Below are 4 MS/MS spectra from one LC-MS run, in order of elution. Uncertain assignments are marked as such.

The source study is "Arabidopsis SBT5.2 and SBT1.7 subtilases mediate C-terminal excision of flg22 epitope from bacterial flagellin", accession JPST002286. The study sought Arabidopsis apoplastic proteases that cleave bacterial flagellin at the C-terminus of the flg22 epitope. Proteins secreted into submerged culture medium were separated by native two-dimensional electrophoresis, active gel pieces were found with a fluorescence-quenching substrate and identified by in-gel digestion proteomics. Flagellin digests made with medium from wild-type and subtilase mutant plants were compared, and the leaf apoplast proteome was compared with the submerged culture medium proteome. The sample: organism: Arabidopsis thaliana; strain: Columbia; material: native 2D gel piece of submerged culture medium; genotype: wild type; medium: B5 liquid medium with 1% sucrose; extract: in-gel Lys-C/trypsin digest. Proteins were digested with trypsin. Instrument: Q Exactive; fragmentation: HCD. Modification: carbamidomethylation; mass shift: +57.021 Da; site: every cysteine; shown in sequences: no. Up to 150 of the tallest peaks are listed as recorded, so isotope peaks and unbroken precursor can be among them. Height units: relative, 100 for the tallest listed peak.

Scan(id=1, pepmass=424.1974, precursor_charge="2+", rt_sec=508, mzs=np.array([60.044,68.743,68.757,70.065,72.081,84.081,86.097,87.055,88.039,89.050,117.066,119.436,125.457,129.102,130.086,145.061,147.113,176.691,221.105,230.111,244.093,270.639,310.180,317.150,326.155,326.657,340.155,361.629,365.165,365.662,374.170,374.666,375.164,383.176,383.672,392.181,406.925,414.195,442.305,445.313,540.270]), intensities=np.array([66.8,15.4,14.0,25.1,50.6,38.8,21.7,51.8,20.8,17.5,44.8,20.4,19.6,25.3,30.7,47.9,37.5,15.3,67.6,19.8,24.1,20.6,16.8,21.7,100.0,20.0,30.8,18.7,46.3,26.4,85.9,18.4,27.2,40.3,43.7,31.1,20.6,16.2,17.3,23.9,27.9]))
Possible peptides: unassigned

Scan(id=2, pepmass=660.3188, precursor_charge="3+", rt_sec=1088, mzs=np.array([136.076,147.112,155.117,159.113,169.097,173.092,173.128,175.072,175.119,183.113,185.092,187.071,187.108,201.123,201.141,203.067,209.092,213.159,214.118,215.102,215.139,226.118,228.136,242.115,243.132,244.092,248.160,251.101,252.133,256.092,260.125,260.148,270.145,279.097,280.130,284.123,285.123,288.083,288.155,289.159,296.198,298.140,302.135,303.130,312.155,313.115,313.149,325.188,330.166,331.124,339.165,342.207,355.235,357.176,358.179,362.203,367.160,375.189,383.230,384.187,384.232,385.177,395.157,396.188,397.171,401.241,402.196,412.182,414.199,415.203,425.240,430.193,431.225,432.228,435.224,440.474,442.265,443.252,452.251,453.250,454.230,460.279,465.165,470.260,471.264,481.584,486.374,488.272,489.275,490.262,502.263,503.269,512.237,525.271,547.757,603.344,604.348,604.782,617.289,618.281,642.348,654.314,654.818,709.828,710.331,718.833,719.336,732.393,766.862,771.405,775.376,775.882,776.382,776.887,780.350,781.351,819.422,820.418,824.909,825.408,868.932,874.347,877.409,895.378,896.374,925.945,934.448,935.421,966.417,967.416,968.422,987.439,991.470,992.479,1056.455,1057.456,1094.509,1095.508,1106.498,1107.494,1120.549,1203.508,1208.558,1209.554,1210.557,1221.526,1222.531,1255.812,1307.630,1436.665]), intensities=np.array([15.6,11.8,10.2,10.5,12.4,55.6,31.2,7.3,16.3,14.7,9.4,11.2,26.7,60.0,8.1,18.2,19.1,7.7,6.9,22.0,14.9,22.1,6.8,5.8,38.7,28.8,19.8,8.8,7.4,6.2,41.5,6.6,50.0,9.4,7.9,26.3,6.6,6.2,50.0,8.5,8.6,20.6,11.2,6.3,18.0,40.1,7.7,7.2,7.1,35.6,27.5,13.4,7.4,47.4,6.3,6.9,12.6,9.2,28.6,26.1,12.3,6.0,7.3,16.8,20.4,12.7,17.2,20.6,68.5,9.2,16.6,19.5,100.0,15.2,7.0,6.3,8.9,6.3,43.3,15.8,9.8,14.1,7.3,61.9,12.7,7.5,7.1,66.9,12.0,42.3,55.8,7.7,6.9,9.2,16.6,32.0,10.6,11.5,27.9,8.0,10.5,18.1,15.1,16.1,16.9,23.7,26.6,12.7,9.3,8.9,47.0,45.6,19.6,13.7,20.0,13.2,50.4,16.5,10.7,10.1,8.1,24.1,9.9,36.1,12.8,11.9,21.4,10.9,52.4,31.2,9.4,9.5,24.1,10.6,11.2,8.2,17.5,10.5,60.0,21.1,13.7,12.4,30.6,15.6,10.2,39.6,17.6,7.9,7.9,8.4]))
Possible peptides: unidentified
Part of the spectrum fits: VDDGDSEISLDR (2+, m/z 660.80): 175.12 is y1, 215.10 is b2, 490.26 is y4, 603.34 is y5, 732.39 is y6, 819.42 is y7, 934.45 is y8, 991.47 is y9, 1106.50 is y10, 1221.53 is y11

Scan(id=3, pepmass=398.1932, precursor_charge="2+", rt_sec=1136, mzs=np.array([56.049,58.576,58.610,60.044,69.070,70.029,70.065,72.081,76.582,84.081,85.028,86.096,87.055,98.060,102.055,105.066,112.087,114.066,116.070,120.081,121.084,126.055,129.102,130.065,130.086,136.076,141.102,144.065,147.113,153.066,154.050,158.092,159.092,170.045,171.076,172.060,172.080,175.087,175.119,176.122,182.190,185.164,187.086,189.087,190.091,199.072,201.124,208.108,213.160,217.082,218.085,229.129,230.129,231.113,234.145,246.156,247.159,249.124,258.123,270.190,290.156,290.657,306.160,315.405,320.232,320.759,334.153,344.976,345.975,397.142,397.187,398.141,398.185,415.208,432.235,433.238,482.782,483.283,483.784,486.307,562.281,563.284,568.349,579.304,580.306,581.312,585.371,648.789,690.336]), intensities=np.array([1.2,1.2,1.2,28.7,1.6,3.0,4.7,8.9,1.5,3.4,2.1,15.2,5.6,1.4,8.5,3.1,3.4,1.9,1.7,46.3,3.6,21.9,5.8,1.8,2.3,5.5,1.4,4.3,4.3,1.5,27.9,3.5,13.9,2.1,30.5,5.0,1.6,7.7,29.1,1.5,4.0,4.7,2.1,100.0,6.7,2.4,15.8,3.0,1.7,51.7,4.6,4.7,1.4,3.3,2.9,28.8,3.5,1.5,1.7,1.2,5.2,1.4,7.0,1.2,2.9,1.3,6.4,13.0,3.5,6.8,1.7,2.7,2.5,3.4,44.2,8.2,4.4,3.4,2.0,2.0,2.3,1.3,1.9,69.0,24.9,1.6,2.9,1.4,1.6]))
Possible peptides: no confident match

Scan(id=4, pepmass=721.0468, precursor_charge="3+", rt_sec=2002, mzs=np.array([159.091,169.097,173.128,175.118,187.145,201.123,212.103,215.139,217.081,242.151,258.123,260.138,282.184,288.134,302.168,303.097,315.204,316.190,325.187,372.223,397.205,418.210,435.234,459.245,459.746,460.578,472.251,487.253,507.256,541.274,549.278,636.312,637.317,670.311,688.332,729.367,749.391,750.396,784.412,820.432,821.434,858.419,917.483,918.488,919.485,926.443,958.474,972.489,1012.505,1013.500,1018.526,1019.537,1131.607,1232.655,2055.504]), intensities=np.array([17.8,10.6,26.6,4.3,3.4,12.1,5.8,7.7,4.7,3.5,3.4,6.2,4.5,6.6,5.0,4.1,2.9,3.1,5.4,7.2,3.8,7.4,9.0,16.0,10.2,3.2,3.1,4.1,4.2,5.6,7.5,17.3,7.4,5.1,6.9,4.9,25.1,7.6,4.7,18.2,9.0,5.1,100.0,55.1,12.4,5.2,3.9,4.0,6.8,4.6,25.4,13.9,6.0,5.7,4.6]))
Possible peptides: unknown